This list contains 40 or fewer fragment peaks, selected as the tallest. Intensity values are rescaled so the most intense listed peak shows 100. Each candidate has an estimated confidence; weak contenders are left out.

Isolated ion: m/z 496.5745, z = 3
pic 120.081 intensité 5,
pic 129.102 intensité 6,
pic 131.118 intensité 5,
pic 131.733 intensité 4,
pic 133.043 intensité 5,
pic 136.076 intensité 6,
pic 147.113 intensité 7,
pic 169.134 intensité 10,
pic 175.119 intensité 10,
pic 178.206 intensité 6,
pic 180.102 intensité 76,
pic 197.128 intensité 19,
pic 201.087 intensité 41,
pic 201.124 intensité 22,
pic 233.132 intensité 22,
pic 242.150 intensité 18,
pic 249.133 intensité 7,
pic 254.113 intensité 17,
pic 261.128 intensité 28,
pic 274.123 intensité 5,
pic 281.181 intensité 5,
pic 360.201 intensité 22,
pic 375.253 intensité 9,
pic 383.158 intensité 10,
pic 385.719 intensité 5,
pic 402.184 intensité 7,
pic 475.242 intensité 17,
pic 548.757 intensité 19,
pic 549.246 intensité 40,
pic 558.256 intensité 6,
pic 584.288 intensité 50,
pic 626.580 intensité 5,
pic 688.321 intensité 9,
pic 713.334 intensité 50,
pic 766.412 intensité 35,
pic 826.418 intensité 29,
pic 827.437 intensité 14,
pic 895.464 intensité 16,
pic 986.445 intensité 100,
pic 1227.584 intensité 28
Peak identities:
- y1 +R, 175.119
- y3 +AN, 360.201
- y4++ +H, 249.133
- y5 +S, 584.288
- y6 +E, 713.334
- y7 +I, 826.418
- y8 +C(cam), 986.445
- y10 +LQ, 1227.584
- b2 +IM(ox), 261.128
- y9-H2O++, 548.757
- y9-NH3++, 549.246
- b2-CH4SO, 197.128
- a2, 233.132
- parent-CH4SO+++, 475.242
- int LQ, 242.150
- int C(cam)I, 274.123
- int LQC(cam), 402.184
- imm(C(cam)), 133.043
Ranked matches:
#1 IM(ox)LQC(cam)IESHANR 0.99
Calculated monoisotopic mass: 1486.7021 Da; Precursor error: -0.3 ppm; Explained intensity: 60%; Backbone bonds with an ion: 8 of 11; Observed mass: 1486.702 Da

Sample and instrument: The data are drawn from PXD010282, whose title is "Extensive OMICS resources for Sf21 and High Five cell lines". Species in the dataset: Spodoptera frugiperda and Trichoplusia ni. The sample: strain: High Five; material: cells; extract: tryptic peptides, high pH reversed-phase prefractionated; method: MaxQuant Andromeda peak list, HCD FTMS. The digesting enzyme was trypsin. Charge deconvolution was applied to those fragments whose charge was readable.